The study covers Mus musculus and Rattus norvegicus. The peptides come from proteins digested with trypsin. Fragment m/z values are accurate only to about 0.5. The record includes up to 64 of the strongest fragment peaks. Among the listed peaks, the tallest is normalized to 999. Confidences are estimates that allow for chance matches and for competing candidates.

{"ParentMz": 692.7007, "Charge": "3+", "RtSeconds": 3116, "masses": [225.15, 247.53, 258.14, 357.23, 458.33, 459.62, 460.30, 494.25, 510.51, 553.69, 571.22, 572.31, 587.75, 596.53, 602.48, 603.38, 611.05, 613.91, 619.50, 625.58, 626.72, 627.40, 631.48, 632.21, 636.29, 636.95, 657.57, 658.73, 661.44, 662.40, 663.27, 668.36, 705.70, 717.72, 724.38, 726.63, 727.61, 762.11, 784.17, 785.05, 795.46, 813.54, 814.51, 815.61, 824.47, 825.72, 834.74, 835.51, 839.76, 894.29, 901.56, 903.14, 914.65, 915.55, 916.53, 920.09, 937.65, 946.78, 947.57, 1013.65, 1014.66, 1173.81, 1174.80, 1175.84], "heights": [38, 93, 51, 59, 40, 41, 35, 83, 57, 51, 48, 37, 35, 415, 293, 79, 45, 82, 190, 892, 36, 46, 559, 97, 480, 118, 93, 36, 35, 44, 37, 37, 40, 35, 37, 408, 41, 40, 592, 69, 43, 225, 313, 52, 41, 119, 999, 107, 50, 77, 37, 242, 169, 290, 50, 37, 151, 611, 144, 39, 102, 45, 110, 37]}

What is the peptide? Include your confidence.
AISHTDVFVSTPVLDRYR (confident, 99%)

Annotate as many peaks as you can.
y3 = 494.25; y3++ = 247.53; y12++ = 726.63; y13++ = 784.17; y14++ = 834.74; y15++ = 903.14; y15+++ = 602.48; y16++ = 946.78; y16+++ = 631.48; b7 = 724.38; y7-NH3 = 901.56; y14-H2O++ = 825.72; y16-H2O++ = 937.65; b12-H2O++ = 619.50; b6 or y16-H2O+++ = 625.58

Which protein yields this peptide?
Protein shisa-6 (Shisa6, Q3UH99, Mus musculus), residues 448 to 465 (other genes whose proteins hold it: 2).

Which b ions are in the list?
b7.